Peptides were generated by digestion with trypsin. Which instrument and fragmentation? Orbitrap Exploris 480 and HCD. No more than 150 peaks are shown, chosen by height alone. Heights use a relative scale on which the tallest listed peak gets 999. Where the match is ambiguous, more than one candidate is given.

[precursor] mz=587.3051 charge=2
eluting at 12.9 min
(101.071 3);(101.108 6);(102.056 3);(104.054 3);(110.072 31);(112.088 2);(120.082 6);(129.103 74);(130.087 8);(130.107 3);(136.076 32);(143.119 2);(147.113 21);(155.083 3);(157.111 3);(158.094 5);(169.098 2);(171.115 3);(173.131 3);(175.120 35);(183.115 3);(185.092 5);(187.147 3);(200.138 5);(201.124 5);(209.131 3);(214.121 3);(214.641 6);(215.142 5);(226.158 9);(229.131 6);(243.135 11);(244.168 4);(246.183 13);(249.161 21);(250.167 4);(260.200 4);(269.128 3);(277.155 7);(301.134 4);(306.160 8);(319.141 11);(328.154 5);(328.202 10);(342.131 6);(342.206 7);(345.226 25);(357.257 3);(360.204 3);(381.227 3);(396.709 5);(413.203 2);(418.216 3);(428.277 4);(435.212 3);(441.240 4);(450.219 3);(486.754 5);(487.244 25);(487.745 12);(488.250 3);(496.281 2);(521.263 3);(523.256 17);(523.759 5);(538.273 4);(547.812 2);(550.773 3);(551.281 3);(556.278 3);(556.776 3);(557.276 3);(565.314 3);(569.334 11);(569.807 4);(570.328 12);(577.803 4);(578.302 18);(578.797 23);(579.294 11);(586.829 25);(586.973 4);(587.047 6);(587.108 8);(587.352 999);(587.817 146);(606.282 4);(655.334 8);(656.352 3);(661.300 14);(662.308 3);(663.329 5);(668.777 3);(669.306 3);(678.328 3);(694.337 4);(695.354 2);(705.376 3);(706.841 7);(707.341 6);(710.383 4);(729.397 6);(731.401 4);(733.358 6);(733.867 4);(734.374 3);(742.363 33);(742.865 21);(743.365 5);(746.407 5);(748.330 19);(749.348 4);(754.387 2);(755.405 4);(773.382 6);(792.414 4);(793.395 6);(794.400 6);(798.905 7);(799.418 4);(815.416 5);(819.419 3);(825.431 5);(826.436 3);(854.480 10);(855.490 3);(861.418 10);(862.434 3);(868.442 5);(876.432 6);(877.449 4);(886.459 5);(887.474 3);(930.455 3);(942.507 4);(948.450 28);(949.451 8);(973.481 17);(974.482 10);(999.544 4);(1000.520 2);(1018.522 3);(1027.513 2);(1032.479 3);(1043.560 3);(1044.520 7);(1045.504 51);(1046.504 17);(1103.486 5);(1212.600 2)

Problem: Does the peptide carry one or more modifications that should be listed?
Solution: No modifications to list.

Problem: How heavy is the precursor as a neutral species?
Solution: From (m/z − 1.00728) × 2 we get 1172.596 Da.

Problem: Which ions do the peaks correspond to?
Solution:
  101.108 a1
  102.056 E immonium
  104.054 M immonium
  112.088 R-NH3 immonium
  157.111 y1-H2O
  158.094 y1-NH3
  175.120 y1
  209.131 b2-NH3
  226.158 b2
  306.160 y2
  496.281 b5-NH3
  523.256 y9^2
  523.759 y9^2 13C
  578.302 prec-H2O^2
  661.300 y5
  662.308 y5 13C
  748.330 y6
  861.418 y7
  868.442 b8
  948.450 y8
  949.451 y8 13C
  1045.504 y9
  1046.504 y9 13C

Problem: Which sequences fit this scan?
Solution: KPSLSPEEMR, probability 99%

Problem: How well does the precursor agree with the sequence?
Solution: Theoretical m/z = 587.3003, thus error = +8.2 ppm.

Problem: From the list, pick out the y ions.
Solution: y1, y2, y5, y6, y7, y8 and y9.